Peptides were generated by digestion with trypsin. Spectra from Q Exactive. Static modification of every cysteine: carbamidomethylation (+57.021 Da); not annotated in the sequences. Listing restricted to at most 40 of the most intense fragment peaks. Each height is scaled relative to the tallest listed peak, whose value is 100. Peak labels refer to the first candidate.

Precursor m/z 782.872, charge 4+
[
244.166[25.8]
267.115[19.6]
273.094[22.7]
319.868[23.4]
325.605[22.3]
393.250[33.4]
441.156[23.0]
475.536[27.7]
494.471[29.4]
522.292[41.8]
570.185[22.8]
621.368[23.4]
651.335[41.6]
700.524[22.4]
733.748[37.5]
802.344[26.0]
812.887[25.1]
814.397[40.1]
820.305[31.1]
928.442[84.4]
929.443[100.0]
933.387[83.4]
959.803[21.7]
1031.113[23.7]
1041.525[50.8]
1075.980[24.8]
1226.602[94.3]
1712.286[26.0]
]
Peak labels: y3 +FVK at 393.250 | y4 +E at 522.292 | y5 +E at 651.335 | y6 +Y at 814.397 | y7 +N at 928.442 | y8 +I at 1041.525 | y10 +GQ at 1226.602 | b7 at 820.305 | b8 +L at 933.387
Best hit: MTDEEVDLLVSGLEDQQGQINYEEFVK
Confidence: 90%
Chemical formula: C135H210N32O51S; Theoretical neutral mass: 3127.4543 Da; Matched intensity: 48%; Bonds covered: 9 of 26; Observed mass: 3127.459 Da